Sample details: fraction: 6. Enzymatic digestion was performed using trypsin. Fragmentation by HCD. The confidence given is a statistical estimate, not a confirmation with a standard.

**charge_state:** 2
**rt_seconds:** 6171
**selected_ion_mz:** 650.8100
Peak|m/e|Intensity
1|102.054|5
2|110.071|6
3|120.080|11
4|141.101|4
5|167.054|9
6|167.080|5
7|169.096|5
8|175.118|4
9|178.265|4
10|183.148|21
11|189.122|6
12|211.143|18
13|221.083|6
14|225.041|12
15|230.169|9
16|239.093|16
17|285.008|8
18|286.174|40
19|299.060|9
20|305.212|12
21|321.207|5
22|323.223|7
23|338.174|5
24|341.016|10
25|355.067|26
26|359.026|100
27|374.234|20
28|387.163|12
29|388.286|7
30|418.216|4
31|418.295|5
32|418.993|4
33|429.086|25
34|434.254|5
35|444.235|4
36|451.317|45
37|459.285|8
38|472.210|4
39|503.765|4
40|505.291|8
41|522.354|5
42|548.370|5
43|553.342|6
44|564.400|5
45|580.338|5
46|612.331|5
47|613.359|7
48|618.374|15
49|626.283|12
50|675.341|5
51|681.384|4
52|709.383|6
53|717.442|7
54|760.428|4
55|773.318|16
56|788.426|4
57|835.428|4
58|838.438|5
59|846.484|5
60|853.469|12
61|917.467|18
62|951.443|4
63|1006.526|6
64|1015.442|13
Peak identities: y2 189.122, y3 286.174, b1 472.210, b3 626.283, b4 773.318, b6 1015.442, b5-H3PO4 788.426, b6-H3PO4 917.467, b6-CH4SO 951.443, immonium E 102.054, tag ion 305.212
Proposed peptides:
  [+304.2071]-S[+79.9663]PGM[+15.9949]LEPLG (99%)
Mods: a TMTpro tag on the N-terminus, phosphorylation on S1 and oxidation on M4
Precursor mass error: -4.0 ppm
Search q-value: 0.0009
Stretches of unproven order: P2-G3, L5-E6, L8-G9